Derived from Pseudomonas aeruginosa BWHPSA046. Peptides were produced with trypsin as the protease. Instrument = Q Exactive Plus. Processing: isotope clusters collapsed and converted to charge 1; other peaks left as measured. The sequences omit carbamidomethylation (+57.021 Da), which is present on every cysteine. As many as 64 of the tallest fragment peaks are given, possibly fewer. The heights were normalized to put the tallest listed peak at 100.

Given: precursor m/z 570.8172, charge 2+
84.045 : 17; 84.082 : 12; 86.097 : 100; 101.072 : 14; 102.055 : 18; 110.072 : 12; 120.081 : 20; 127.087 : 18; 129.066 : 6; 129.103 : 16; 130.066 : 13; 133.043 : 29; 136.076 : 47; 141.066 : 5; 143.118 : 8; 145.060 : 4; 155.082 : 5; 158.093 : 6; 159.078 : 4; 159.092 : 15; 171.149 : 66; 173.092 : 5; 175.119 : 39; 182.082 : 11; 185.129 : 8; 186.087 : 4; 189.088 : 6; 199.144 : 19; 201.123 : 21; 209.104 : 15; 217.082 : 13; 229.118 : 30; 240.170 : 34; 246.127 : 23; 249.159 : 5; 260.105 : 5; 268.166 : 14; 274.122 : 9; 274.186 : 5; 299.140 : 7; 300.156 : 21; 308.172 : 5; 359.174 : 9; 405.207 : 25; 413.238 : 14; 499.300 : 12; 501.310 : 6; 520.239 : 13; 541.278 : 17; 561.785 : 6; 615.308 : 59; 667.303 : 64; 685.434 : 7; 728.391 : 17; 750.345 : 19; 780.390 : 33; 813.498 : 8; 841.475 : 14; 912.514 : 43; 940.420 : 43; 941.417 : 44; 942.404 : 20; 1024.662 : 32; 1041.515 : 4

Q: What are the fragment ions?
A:
175.119: y1 +R
274.186: y2 +V
615.308: y5 +PDE
728.391: y6 +L
841.475: y7 +L
912.514: y8 +A
229.118: b2 +VE
300.156: b3 +A
413.238: b4 +L
158.093: y1-NH3
201.123: a2
84.045: imm. E-H2O
86.097: imm. L/I
102.055: imm. E

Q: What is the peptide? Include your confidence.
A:
#1 VEALLPDEVR (secure)

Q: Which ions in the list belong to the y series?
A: y1, y2, y5, y6, y7 and y8.

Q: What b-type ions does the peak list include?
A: b2, b3 and b4.

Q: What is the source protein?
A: Chemotaxis protein CheW (CAZ10_17205, A0A2C9WXF7), residues 149 to 158; the same sequence is also encoded elsewhere (other genes: 5).